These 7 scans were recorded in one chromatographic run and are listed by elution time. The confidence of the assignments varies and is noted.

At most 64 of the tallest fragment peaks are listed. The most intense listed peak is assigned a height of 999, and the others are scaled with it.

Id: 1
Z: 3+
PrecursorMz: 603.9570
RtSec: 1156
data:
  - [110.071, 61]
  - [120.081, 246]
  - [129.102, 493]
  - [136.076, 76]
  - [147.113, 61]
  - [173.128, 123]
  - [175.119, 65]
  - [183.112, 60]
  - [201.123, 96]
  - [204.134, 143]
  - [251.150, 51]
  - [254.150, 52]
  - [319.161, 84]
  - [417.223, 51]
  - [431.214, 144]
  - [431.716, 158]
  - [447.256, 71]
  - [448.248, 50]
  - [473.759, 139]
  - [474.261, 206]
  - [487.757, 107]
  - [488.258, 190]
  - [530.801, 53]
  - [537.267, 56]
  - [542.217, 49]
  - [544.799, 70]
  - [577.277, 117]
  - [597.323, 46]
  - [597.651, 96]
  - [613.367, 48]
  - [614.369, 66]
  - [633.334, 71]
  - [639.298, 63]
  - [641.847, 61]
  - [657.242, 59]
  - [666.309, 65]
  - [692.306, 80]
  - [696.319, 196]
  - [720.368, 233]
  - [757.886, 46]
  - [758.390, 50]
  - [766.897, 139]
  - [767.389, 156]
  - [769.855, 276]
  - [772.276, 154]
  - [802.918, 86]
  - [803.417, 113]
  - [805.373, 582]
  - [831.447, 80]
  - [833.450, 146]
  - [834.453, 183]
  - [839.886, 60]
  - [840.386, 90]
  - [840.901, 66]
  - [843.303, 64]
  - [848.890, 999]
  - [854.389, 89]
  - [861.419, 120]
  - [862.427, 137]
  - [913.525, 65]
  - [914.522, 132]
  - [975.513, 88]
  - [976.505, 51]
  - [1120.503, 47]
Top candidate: ISAFNSRENVDEVC[Propionamide]R (confidence 70%)
Fragment annotation: y14²⁺ = 848.890 | y13²⁺ = 805.373 | y12²⁺ = 769.855 | imm(F) = 120.081 | y11²⁺ = 696.319 | a2 = 173.128 | y4 = 577.277 | b2 = 201.123 | y14-H2O²⁺ iso1 = 840.386 | y5 = 692.306 | y1 = 175.119 | y10²⁺ = 639.298 | b2-H2O = 183.112 | y14-H2O²⁺ = 839.886 | b3-H2O = 254.150 | b7-H2O = 758.390

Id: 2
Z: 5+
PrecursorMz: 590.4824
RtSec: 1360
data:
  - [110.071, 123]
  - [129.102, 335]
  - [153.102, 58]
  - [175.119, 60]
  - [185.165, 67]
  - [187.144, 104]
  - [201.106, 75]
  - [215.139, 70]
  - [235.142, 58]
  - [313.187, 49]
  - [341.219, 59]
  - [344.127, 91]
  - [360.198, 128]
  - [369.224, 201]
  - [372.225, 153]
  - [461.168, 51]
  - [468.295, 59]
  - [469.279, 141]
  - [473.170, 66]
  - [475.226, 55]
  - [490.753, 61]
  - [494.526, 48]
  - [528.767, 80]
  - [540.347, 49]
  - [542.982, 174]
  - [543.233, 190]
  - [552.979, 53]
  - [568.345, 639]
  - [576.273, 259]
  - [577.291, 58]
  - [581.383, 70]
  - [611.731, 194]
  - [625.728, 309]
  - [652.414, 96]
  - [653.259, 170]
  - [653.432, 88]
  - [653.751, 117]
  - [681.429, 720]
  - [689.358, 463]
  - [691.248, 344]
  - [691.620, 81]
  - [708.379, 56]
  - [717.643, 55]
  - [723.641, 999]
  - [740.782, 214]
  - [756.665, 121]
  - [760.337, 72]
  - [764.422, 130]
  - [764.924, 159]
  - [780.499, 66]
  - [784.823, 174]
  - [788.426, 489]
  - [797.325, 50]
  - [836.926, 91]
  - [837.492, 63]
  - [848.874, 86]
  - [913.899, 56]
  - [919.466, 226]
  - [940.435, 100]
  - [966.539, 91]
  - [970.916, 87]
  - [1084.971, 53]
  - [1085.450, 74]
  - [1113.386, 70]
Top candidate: SKGVPVIVPM[Oxidation]DE[Dehydrated]KGHCGGCHMVITDNAR (confidence 15%) / SKGVPVIVPM[Oxidation]D[Dehydrated]EKGHCGGCHMVITDNAR (confidence 15%) / SKGVPVIVPMD[Dehydrated]EKGH[Oxidation]CGGCHMVITDNAR (confidence 5%)
Fragment annotation, assuming the first: y20³⁺ = 723.641 | b7 = 681.429 | b6 = 568.345 | y7 = 788.426 | y6 = 689.358 | y5 = 576.273 | y8 = 919.466 | b4 = 372.225 | b5 = 469.279 | y3 = 360.198 | imm(H) = 110.071 | y21³⁺ = 756.665 | internal IT-CO = 187.144 | a7 = 653.432 | y9²⁺ = 528.767 | internal IT = 215.139 | b8 = 780.499 | y1 = 175.119 | b7²⁺ = 341.219 | b5²⁺ = 235.142 | y4 = 475.226 | a6 = 540.347

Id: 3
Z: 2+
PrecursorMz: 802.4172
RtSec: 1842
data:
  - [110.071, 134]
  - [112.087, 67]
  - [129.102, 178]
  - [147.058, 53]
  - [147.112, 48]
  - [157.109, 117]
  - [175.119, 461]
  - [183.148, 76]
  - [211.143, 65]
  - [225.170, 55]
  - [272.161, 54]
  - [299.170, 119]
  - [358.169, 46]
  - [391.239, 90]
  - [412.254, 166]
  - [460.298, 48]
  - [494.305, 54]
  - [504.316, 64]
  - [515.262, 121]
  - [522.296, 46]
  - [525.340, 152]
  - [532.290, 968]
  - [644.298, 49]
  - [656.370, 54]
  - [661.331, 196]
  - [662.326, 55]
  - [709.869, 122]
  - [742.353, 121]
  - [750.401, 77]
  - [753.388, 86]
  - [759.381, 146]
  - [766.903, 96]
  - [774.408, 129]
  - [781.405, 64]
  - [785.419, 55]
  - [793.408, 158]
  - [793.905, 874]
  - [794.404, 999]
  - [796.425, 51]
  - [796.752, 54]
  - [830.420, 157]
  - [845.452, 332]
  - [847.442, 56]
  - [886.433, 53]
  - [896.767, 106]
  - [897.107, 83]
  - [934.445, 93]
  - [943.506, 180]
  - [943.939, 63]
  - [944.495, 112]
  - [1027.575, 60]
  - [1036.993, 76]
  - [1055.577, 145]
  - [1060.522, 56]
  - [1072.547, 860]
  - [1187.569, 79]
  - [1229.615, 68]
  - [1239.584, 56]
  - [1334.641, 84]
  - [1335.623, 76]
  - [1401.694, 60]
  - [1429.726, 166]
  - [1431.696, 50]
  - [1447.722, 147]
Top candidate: RLFDEIAPLC[Propionamide]AER (confidence 75%)
Fragment annotation: parent-NH3²⁺ iso1 = 794.404 | b4 = 532.290 | parent-NH3²⁺ = 793.905 | y9 = 1072.547 | y1 = 175.119 | b7 = 845.452 | b5 = 661.331 | y8 = 943.506 | b12 = 1429.726 | parent-H2O²⁺ = 793.408 | y7 = 830.420 | y12 = 1447.722 | y6 = 759.381 | b9 = 1055.577 | b6 = 774.408 | b4-NH3 = 515.262 | y6-NH3 = 742.353 | y1-H2O = 157.109 | y11 = 1334.641 | y10 = 1187.569 | internal PL-CO = 183.148 | imm(R-NH3) = 112.087 | internal PL = 211.143 | y5 = 662.326 | b5-NH3 = 644.298 | y3-NH3 = 358.169

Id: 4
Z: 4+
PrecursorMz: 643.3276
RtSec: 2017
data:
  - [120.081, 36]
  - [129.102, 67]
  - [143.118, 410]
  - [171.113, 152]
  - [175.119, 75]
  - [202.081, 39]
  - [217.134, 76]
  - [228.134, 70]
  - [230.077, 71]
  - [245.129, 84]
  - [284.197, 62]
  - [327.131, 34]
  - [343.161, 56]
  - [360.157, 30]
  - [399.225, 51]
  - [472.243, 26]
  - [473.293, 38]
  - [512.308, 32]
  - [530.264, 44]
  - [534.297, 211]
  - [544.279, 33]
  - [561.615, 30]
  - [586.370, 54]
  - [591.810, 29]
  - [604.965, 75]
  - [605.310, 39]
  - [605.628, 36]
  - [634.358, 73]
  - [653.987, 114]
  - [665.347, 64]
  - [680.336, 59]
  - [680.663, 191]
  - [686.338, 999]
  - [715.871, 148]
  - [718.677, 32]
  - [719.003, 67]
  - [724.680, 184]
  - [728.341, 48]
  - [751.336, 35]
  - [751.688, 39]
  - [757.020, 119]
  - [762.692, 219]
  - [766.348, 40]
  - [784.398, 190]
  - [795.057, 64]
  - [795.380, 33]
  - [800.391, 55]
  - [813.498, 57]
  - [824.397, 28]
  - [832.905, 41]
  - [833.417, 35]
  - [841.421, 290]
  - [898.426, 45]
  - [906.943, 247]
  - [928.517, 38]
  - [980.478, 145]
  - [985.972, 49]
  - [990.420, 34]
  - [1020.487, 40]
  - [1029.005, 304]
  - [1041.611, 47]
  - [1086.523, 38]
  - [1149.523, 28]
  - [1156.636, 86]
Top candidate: GLINDPFMNHTFDINRGLHMAR at M+1 (confidence 70%) / GLIN[Deamidated]DPFMNHTFDINRGLHMAR (confidence 15%)
Protein match: Phospho-2-dehydro-3-deoxyheptonate aldolase (Amuc_0744, B2UQ45)
Fragment annotation, assuming the first: y17³⁺ = 686.338 | a2 = 143.118 | y17²⁺ = 1029.005 | y14²⁺ = 841.421 | y15²⁺ = 906.943 | y19³⁺ = 762.692 | y9²⁺ = 534.297 | y13²⁺ = 784.398 | y18³⁺ = 724.680 | b2 = 171.113 | y12²⁺ = 715.871 | y16²⁺ = 980.478 | y16³⁺ = 653.987 | internal PF = 245.129 | internal PF-CO = 217.134 | y15³⁺ = 604.965 | y1 = 175.119 | internal ND = 230.077 | internal IN = 228.134 | y11²⁺ = 665.347 | b3 = 284.197 | internal IND = 343.161 | y20³⁺ = 800.391 | y15-NH3²⁺ = 898.426 | y14-NH3²⁺ = 832.905 | y17-NH3²⁺ = 1020.487 | internal ND-CO = 202.081 | y18²⁺ = 1086.523 | imm(F) = 120.081 | internal NDP = 327.131 | internal DPF = 360.157 | y10²⁺ = 591.810

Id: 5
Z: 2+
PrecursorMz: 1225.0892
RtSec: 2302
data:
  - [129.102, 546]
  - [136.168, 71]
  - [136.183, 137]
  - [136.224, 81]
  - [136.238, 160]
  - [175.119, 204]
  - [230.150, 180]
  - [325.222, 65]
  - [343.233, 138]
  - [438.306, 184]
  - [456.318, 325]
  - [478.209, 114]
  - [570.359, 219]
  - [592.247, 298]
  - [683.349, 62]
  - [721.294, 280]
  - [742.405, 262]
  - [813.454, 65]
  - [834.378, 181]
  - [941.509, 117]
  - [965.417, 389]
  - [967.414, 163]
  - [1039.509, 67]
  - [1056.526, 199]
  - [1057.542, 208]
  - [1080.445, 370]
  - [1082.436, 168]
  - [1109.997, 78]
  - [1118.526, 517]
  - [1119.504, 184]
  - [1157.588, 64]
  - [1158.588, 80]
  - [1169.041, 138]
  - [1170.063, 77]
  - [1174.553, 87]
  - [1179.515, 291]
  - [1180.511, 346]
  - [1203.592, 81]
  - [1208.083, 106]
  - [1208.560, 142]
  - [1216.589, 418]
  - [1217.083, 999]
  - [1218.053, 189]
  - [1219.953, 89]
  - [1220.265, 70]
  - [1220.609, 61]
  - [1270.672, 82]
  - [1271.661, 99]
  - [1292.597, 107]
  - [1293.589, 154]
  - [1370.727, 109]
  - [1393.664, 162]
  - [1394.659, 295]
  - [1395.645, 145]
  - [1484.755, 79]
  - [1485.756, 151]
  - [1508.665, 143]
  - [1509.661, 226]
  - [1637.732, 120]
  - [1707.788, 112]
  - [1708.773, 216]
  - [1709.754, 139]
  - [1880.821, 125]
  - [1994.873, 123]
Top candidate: ITKLNGDAQDTIVDMLENC[Propionamide]ER (confidence 75%)
Fragment annotation: parent-NH3²⁺ iso1 = 1217.083 | parent-NH3²⁺ = 1216.589 | y7 = 965.417 | y8 = 1080.445 | y9 iso1 = 1180.511 | b4 = 456.318 | y4 = 592.247 | y9 = 1179.515 | y5 = 721.294 | b7 = 742.405 | y12 iso1 = 1509.661 | b5 = 570.359 | y1 = 175.119 | b10 = 1056.526 | b4-H2O = 438.306 | y6 = 834.378 | internal TK = 230.150 | y11 = 1393.664 | y12 = 1508.665 | b3 = 343.233 | b9 = 941.509 | y3 = 478.209 | y14 = 1707.788 | y10 = 1292.597 | b12 = 1270.672 | b11 iso1 = 1158.588 | b14 = 1484.755 | b10-NH3 = 1039.509 | b8 = 813.454 | b3-H2O = 325.222 | b11 = 1157.588

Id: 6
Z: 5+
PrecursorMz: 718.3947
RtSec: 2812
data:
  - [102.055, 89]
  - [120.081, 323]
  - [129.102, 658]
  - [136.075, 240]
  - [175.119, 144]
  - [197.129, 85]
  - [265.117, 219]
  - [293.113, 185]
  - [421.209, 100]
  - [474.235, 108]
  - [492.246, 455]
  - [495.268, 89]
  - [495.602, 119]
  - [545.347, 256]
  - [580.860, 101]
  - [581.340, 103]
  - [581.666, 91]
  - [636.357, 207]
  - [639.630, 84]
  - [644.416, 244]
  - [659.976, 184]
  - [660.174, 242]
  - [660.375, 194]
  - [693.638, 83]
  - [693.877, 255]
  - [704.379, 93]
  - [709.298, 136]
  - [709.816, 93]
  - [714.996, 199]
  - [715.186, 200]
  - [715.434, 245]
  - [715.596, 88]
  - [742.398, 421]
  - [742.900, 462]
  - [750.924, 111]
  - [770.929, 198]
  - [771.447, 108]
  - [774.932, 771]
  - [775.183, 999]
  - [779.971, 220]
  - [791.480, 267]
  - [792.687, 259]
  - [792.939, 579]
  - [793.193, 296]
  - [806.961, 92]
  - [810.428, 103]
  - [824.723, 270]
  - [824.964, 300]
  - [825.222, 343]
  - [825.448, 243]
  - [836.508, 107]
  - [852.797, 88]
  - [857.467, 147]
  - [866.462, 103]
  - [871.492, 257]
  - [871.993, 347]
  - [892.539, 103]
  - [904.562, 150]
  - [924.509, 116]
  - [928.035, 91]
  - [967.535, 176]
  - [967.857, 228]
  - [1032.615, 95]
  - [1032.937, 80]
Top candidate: VHFIDGRLPHTLLLEIFTPDGIGTEIIREQR at M+2 (confidence 90%)
Formula: C163H261N45O46 | Explained intensity: 19% | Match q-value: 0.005 | Protein match: Acetylglutamate kinase (argB, B2URE3)
Fragment annotation: y13²⁺ iso1 = 742.900 | y13²⁺ = 742.398 | b15²⁺ iso1 = 871.993 | imm(F) = 120.081 | b15²⁺ = 871.492 | y11²⁺ = 636.357 | y1 = 175.119 | y13³⁺ iso1 = 495.602 | y15²⁺ = 866.462 | b16²⁺ = 928.035 | imm(E) = 102.055 | y13³⁺ = 495.268

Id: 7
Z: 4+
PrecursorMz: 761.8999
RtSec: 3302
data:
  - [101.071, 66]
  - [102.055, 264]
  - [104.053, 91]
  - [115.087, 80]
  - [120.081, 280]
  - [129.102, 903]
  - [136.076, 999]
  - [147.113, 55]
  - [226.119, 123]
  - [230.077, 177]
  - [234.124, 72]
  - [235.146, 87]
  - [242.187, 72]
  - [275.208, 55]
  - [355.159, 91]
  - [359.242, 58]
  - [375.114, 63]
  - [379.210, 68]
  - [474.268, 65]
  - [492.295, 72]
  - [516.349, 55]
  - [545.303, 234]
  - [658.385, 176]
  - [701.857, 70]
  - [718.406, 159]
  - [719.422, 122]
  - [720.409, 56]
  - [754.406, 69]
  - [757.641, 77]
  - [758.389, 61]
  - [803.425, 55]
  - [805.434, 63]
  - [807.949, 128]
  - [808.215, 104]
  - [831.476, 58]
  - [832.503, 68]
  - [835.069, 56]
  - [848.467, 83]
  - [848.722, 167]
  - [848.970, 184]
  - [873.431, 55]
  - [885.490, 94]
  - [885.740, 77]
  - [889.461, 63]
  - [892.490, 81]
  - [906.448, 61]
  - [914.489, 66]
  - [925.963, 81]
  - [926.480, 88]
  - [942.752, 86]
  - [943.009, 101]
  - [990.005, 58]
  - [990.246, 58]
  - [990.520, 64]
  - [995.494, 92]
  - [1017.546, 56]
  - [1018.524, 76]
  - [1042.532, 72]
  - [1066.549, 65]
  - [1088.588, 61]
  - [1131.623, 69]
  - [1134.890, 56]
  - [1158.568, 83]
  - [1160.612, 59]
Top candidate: AGIHIINLEETEKC[Propionamide]LDKACSFLADLAR (confidence 35%)
Fragment annotation: imm(F) = 120.081 | imm(E) = 102.055 | y5 = 545.303 | y6 = 658.385 | b7 = 719.422 | y9 = 995.494 | b16²⁺ = 925.963 | y8 = 892.490 | parent-NH3⁴⁺ = 757.641 | b5 = 492.295 | b4 = 379.210 | b8 = 832.503 | a2 = 101.071 | y4 = 474.268 | y10 = 1066.549 | y23³⁺ = 889.461 | b17²⁺ = 990.005 | y3 = 359.242

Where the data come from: The analysed material came from Akkermansia muciniphila ATCC BAA-835. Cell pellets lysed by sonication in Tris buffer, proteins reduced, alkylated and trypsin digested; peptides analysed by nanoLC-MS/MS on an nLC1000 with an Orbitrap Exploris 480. Conditions of this sample: strain: MucT (ATCC BAA-835); material: cells; medium: basal medium; treatment: vehicle control; time: 12 h. The proteins had been digested by trypsin. Peptides were fragmented with HCD and the spectra were recorded on Orbitrap Exploris 480.